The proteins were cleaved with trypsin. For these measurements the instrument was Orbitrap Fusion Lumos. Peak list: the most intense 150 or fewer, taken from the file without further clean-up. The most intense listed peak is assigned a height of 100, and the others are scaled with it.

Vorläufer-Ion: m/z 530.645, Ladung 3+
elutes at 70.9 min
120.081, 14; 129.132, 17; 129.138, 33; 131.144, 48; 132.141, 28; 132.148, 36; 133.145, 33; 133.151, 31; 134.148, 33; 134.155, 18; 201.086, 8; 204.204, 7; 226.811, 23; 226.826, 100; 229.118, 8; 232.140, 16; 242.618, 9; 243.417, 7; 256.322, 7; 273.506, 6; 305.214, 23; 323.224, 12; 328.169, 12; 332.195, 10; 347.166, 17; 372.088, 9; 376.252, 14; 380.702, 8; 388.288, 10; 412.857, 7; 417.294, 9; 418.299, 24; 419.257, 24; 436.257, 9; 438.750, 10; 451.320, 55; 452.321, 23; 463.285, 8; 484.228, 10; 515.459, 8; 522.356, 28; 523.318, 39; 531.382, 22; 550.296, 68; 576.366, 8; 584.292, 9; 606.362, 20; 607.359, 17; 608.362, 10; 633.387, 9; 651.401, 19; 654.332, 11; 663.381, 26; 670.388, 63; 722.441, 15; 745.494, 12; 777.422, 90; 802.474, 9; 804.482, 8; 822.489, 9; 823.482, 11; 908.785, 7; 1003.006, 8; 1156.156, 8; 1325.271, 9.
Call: [+304.2071]-AFFPTAEAK[+304.2071] - 99%
Mods: a TMTpro tag on the N-terminus and a TMTpro tag on K9; Share of listed intensity explained: 45%; Bond coverage: 8 of 8; Residues the ladder does not order: none
Explained peaks: 451.320 y1; 522.356 y2; 651.401 y3; 722.441 y4; 823.482 y5; 376.252 b1; 523.318 b2; 670.388 b3; 633.387 y3-H2O; 120.081 immonium F; 305.214 intact tag; 129.132 reporter ion; 129.138 reporter ion; 131.144 reporter ion; 132.141 reporter ion; 132.148 reporter ion; 133.145 reporter ion; 133.151 reporter ion; 134.148 reporter ion; 134.155 reporter ion; 452.321 y1+i